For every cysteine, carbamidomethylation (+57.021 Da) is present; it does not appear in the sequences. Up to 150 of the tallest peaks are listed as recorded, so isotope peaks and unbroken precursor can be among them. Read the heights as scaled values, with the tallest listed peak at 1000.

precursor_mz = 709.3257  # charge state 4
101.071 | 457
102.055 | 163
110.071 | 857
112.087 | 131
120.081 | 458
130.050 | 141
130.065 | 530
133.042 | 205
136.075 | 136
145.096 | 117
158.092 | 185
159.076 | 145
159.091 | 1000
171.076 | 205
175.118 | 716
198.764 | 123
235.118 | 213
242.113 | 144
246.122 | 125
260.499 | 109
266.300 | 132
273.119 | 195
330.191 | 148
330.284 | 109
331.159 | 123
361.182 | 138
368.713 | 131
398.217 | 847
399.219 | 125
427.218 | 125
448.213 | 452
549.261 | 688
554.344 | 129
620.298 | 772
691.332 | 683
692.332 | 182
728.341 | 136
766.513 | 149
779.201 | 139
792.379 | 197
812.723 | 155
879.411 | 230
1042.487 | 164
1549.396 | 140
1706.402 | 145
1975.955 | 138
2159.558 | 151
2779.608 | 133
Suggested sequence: FIHPIQDQGECASSWAQSTAATSADR (90%)
Modified residues: only the fixed ones | Elemental formula: C119H180N36O43S | Calculated monoisotopic mass: 2833.2726 Da | Error: +0.4 ppm | Neutral mass: 2833.274 Da | Specificity: one end was not made by the enzyme | Residues whose order the peaks leave open: F1-H3, P4-Q6, D7-Q17, A24-D25
Matched peaks:
  101.071 Q immonium
  102.055 E immonium
  110.071 H immonium
  112.087 R-NH3 immonium
  120.081 F immonium
  133.042 C(cam) immonium
  158.092 y1-NH3
  159.076 int AS
  159.091 W immonium
  175.118 y1
  235.118 int HP
  273.119 y2-NH3
  331.159 int STAA
  361.182 y3
  368.713 b6++
  398.217 b3
  399.219 b3 isotope
  448.213 y4
  549.261 y5
  620.298 y6
  691.332 y7
  692.332 y7 isotope
  792.379 y8
  879.411 y9

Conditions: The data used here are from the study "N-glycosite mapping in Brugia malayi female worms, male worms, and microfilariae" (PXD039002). Sample from Brugia malayi. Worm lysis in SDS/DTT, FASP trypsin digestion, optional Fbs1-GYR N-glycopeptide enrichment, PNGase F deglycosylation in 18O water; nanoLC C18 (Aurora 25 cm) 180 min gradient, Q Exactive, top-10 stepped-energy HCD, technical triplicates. Sample conditions: material: whole worms; time: adult female; treatment: PNGase F deglycosylation in 18O water; extract: total tryptic peptides (no enrichment). Proteolysis was carried out with trypsin. MS2 spectra: HCD, acquired on Q Exactive.